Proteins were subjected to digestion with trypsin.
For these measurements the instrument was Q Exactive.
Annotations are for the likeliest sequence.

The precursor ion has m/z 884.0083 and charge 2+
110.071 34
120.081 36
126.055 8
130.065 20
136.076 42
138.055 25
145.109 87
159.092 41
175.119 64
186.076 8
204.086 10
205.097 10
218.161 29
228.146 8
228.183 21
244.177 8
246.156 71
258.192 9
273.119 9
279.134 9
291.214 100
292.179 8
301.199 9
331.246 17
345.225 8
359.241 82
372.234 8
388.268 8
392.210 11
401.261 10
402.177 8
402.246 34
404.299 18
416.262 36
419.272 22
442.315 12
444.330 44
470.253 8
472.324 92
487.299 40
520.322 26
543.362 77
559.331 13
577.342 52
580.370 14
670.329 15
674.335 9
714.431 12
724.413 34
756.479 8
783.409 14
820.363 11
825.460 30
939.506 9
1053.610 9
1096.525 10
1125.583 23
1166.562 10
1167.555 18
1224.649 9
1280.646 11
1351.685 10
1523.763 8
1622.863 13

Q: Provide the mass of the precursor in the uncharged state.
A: The expression (m/z − 1.00728) × 2 evaluates to 1766.002 Da.

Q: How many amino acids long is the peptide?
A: It contains 14 residues.

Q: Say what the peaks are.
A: immonium F at 120.081 | intact tag at 145.109 | immonium W at 159.092 | int(FG) at 205.097 | a1 at 218.161 | b1 at 246.156 | y1 at 291.214 | a2 at 331.246 | b2 at 359.241 | y2-H2O at 401.261 | int(GGWT) at 402.177 | y2-NH3 at 402.246 | y2 at 419.272 | a3 at 444.330 | b3 at 472.324 | y3 at 520.322 | b4 at 543.362 | y4-H2O at 559.331 | y4 at 577.342 | y5 at 724.413 | b7 at 756.479 | y6 at 825.460 | y9 at 1125.583 | y10 at 1224.649

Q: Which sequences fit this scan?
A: [iTRAQ4plex]-TLLAVGGWTFGTQK[iTRAQ4plex]
P(correct): 99%

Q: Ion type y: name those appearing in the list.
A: y1, y2, y3, y4, y5, y6, y9 and y10.

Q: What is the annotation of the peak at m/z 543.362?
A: The signal at m/z 543.362 is annotated b4: the first 4 residues (TLLA), charge 1+.